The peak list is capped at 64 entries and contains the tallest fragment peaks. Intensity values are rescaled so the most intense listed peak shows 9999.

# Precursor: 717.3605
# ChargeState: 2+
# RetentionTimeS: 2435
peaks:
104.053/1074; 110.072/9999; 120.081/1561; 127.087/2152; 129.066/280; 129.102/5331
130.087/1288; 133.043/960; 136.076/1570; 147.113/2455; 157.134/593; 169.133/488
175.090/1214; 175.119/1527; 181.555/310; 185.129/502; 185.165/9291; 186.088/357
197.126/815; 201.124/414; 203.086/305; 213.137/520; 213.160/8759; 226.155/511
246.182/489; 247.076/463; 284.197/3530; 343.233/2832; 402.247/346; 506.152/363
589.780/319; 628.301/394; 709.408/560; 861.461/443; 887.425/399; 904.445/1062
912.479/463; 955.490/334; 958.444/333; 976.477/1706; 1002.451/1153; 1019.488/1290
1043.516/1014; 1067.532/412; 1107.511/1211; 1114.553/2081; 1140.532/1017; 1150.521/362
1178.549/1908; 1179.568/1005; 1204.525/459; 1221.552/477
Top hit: VLAMDENM[Oxidation]K[Carbamyl]PVK (highly likely)
Mods: oxidation on M8 and carbamylation on K9
Elemental formula: C60H104N16O20S2
Mass error: +0.7 ppm
Bonds covered: 7 of 11
Source protein: NTR domain-containing protein (DPMN_172131, A0A9D4E2J1)
Residues: 151-162
Marked peaks:
- 104.053: imm(M)
- 129.102: y_1-18
- 130.087: y_1-17
- 147.113: y_1
- 157.134: internal LA-28
- 169.133: internal PV-28
- 175.090: internal AM-28
- 185.129: internal LA
- 185.165: a_2
- 197.126: internal PV
- 203.086: internal AM
- 213.160: b_2
- 246.182: y_2
- 247.076: internal MD
- 284.197: b_3
- 343.233: y_3
- 506.152: internal DENM[Oxidation]
- 887.425: y_7-17
- 904.445: y_7
- 955.490: y_8-64
- 1002.451: y_8-17
- 1019.488: y_8
- 1150.521: y_9
- 1204.525: y_10-17
- 1221.552: y_10

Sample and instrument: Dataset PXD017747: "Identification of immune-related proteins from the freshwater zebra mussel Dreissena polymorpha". The sample originates from Dreissena polymorpha. The protease used was trypsin. Instrument used: Q Exactive HF.